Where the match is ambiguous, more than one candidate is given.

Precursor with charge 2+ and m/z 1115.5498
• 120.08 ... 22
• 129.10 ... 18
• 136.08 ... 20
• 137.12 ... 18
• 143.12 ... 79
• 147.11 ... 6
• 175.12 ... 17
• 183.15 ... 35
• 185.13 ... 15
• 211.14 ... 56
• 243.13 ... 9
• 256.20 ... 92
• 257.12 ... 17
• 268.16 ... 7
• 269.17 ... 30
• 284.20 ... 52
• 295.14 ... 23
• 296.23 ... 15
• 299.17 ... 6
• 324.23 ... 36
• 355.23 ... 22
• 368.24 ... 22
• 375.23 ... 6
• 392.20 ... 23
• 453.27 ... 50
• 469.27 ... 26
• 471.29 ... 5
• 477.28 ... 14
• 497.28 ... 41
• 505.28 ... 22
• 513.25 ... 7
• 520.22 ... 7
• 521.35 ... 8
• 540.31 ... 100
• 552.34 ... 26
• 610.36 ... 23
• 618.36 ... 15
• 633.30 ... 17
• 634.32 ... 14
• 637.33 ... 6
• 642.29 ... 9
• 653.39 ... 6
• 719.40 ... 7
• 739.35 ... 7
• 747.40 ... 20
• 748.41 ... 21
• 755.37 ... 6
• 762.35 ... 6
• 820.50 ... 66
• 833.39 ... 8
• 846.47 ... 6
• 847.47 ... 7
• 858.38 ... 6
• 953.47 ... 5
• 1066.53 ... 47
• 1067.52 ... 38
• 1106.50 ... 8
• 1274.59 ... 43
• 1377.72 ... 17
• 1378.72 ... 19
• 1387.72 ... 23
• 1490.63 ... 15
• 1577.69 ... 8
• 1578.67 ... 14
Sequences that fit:
* [Carbamidomethyl]-IIANALSSEPAC[Carbamidomethyl]LAEIEEDK [0.75]
* another sequence or form [0.25]
Measured neutral mass: 2229.085 Da
Ions assigned: y1-H2O = 129.10, a1 = 143.12, y1 = 147.11, a2 = 256.20, int. ANA = 257.12, b2 = 284.20, int. IAN = 299.17, b3 = 355.23, b4 = 469.27, int. PAC[Carbamidomethyl]LA = 513.25, y4 = 520.22, b5 = 540.31, y5 = 633.30, int. PAC[Carbamidomethyl]LAE = 642.29, b6 = 653.39, y6 = 762.35, y7 = 833.39, y9 = 1106.50, y11 = 1274.59, y14 = 1577.69

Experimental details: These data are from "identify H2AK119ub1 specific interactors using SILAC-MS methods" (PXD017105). The origin of the sample is Homo sapiens. Recorded for this sample: strain: HEK293T; material: nuclear extract pull-down; extract: mononucleosome pull-down, in-gel digest; bait: H2AK119ub1 mononucleosome and unmodified H2A mononucleosome mixed. The proteins had been digested by trypsin. Acquisition: HCD on Q Exactive.